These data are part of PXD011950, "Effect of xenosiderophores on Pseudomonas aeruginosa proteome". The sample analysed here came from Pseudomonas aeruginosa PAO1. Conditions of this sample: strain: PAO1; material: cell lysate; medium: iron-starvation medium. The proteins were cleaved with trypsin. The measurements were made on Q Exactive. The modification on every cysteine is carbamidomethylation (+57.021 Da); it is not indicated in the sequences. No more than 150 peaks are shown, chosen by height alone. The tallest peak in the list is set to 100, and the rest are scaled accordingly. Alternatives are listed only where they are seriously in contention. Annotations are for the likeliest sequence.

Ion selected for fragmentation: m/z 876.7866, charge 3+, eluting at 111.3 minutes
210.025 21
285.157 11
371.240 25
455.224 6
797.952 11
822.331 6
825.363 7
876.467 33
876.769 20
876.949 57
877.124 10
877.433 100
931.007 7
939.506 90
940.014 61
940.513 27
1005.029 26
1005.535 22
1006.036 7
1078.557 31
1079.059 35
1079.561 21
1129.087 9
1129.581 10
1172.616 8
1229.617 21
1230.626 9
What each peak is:
371.240	y3 +VPR
797.952	y14^2+
939.506	y17^2+ +PGE
1005.029	y18^2+ +M
1078.557	y19^2+ +F
1129.087	y20^2+ +T
1172.616	y21^2+ +S
1229.617	y22^2+ +N
285.157	b3 +AVN
931.007	y17-NH3^2+
455.224	b5-H2O
940.014	y17^2+ M+1
940.513	y17^2+ M+2
1005.535	y18^2+ M+1
1006.036	y18^2+ M+2
1079.059	y19^2+ M+1
1079.561	y19^2+ M+2
1129.581	y20^2+ M+1
Match: AVNSTFMPGEPSREVKGEIIDVPR
Match confidence: fairly high
Other contenders: none in contention
Modifications: none
Calculated monoisotopic mass: 2627.3377 Da
Mass error: +0.1 ppm
Matched intensity: 62%
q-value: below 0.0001
Measured neutral mass: 2627.338 Da
Order not fixed by the main ion series: A1-V2, P8-E10, P11-D21, V22-R24